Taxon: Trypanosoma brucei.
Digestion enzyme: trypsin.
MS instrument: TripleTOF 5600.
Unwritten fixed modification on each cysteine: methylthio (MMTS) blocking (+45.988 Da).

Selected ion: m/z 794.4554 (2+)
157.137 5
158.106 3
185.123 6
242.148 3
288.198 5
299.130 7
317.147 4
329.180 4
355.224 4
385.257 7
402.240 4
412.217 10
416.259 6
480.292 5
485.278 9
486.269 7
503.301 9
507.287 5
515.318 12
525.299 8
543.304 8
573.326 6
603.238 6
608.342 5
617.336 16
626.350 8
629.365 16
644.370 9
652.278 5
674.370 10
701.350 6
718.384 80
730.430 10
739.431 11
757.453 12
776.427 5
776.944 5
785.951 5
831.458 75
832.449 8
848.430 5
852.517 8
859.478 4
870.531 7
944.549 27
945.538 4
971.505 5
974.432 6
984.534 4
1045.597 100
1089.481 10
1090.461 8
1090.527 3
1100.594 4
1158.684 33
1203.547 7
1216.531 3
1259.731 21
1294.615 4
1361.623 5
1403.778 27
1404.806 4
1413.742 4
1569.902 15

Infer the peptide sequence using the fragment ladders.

Precursor m/z 794.4554 at 2+ works out to 1586.896 Da neutral mass.

y series | from C-terminus | start H2O + H+ (19.018):
y2 288.198: +269.180 = possibly L/I + R (order not shown)
y3 416.259: +128.061 = Q
y4 503.301: +87.042 = S
y5 617.336: +114.035 = N
y6 718.384: +101.048 = T
y7 831.458: +113.074 = L/I
y8 944.549: +113.091 = L/I
y9 1045.597: +101.048 = T
y10 1158.684: +113.087 = L/I
y11 1259.731: +101.047 = T
y13 1403.778: +144.047 = possibly G + S (order not shown)
From: last y ion; to: whole peptide (MH+); difference: 184.13 = possibly A + L/I (order not shown)

In the b series, reading runs from the N-terminus and begins at a proton (1.007):
b2 185.123: +184.116 = possibly A + L/I (order not shown)
b3 242.148: +57.025 = G
b4 329.180: +87.032 = S
b6 543.304: +214.124 = possibly L/I + T (order not shown)
b7 644.370: +101.066 = T
b8 757.453: +113.083 = L/I
b9 870.531: +113.078 = L/I

These singly charged ions give only part of the sequence: [gap 184.116]GSTLTLLTNSQ[gap 269.180]. L = Leu or Ile.

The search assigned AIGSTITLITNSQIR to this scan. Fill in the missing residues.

184.116 = AI (calculated 184.121)
269.180 = IR (calculated 269.185)
Total: 1586.899 Da calculated, 1586.896 Da from the precursor.

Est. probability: 99%
Matched peaks: {"157.137": "a2", "185.123": "b2", "242.148": "b3", "288.198": "y2", "329.180": "b4", "412.217": "b5-H2O", "416.259": "y3", "485.278": "y4-H2O", "486.269": "y4-NH3", "503.301": "y4", "515.318": "a6", "525.299": "b6-H2O", "543.304": "b6", "617.336": "y5", "626.350": "b7-H2O", "644.370": "b7", "701.350": "y6-NH3", "718.384": "y6", "739.431": "b8-H2O", "757.453": "b8", "785.951": "precursor-NH3^2+", "831.458": "y7", "832.449": "y7 isotope", "852.517": "b9-H2O", "870.531": "b9", "944.549": "y8", "945.538": "y8 isotope", "1045.597": "y9", "1158.684": "y10", "1259.731": "y11", "1403.778": "y13"}